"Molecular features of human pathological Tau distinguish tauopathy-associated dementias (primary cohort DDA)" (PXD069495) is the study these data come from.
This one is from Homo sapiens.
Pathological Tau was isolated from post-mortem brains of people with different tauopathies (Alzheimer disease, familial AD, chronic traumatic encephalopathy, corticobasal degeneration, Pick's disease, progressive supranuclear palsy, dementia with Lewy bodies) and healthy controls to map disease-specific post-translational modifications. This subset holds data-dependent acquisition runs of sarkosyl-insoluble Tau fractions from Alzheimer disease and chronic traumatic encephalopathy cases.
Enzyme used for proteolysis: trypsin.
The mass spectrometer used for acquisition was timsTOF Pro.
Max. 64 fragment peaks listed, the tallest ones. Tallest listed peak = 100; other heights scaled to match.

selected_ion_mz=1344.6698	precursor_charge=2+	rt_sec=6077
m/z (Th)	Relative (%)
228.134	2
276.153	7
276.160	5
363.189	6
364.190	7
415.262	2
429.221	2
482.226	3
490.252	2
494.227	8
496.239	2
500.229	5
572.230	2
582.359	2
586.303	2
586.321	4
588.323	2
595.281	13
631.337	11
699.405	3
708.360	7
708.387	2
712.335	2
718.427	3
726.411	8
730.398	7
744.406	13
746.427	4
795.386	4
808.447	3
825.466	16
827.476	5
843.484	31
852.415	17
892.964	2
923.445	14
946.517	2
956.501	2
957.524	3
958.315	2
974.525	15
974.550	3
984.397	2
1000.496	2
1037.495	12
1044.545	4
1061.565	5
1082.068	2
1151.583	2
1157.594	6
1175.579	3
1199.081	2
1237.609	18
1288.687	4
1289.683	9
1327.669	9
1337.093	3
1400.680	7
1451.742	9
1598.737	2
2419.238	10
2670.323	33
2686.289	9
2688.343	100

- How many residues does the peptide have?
  A total of 25 residues.

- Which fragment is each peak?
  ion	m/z
y2	276.153
y3	363.189
y4	494.227
y5	595.281
y6	708.360
y7	795.386
y8	852.415
y9	923.445
y10	1037.495
y12	1237.609
y13	1400.680
b6	631.337
b7	744.406
b8	843.484
b9	974.525
b10	1061.565
b11	1175.579
b12	1288.687
b13	1451.742
b5-H2O	500.229
b7-H2O	726.411
b8-H2O	825.466
b9-H2O	956.501
b11-H2O	1157.594
parent	2688.343
int. NL	228.134
int. LYS	364.190

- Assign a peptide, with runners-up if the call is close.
  TTSDLLLVMSNLYSLNAGSLTMSEK (very high)

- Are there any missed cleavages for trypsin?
  It has none.

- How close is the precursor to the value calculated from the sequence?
  The calculated value is m/z 1344.6772, and the resulting error is -5.5 ppm.

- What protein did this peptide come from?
  UTP--glucose-1-phosphate uridylyltransferase (UGP2, Q16851), residues 397 to 421.